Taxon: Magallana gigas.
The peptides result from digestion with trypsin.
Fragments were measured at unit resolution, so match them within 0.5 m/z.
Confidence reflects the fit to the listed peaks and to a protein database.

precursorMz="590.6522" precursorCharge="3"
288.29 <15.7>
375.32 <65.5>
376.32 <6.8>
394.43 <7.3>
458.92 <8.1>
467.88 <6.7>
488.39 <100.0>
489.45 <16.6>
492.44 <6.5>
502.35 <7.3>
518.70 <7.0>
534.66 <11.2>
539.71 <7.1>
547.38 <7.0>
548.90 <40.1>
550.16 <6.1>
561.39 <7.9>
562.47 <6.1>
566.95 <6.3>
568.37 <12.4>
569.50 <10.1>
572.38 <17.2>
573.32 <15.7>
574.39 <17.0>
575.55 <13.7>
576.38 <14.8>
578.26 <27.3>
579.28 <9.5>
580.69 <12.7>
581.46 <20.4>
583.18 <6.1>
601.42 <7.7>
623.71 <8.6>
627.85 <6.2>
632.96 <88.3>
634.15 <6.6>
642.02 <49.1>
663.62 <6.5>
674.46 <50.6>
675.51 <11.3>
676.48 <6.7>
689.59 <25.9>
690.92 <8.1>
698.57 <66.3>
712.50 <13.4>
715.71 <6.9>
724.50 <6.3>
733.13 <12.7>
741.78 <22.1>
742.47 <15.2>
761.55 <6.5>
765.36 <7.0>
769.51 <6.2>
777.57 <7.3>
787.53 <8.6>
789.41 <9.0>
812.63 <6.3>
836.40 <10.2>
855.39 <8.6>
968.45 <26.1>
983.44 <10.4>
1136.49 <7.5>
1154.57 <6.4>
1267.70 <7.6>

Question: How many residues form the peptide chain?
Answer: 16 residues.

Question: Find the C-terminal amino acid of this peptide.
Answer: R = arginine.

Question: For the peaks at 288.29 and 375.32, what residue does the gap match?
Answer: The interval measures 87.03 and matches serine (S), residue mass 87.03.

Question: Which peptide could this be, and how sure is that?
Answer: KFGTDESAFLSVLSIR
Posterior probability: 0.99

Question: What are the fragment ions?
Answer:
ion	m/z
y2	288.29
y3	375.32
y4	488.39
y6	674.46
y7	787.53
y7++	394.43
y8++	467.88
b7	765.36
b8	836.40
b9	983.44
b9++	492.44
b10++	548.90
b12++	642.02
b13++	698.57
b14++	741.78
y7-H2O	769.51
y8-H2O++	458.92
y15-H2O++	812.63
b12-H2O++	632.96
b13-H2O++	689.59
b14-H2O++	733.13
b15-H2O++	789.41
y3 isotope	376.32
y4 isotope	489.45
y6 isotope	675.51